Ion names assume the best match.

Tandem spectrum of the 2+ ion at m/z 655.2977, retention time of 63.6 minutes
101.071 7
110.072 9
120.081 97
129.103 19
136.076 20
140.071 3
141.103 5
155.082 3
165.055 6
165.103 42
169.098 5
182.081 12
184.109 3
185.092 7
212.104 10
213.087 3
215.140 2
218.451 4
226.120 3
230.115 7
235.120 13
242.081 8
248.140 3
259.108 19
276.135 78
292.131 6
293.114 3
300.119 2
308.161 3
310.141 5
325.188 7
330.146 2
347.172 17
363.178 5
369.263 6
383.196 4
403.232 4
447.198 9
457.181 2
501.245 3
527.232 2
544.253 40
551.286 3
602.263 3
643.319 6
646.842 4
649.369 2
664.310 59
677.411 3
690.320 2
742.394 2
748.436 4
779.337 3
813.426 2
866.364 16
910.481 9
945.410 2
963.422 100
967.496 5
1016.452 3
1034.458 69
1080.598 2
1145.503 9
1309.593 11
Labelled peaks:
immonium Q 101.071
immonium F 120.081
immonium Y 136.076
int(AP-CO) 141.103
int(AP) 169.098
y1 182.081
int(PS) 185.092
a2 248.140
b2-NH3 259.108
b2 276.135
int(PSD) 300.119
b3-NH3 330.146
b3 347.172
y3 501.245
y4 664.310
y5 779.337
y6 866.364
y7-H2O 945.410
y7 963.422
y8-H2O 1016.452
y8 1034.458
precursor 1309.593
First choice: FQAPSDYRYY
Assignment confidence: firm, 99%
Modified residues: none
Molecular formula: C62H80N14O18
Precursor error: +2.6 ppm
Intensity explained: 65%
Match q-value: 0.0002
Measured neutral mass: 1308.581 Da

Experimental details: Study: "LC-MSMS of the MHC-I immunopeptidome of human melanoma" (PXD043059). Sample source (organism): Homo sapiens. Sample conditions: extract: MHC class I immunoprecipitated peptides. Keep in mind that nobody digested this sample with a protease before measuring it. Instrument = orbitrap.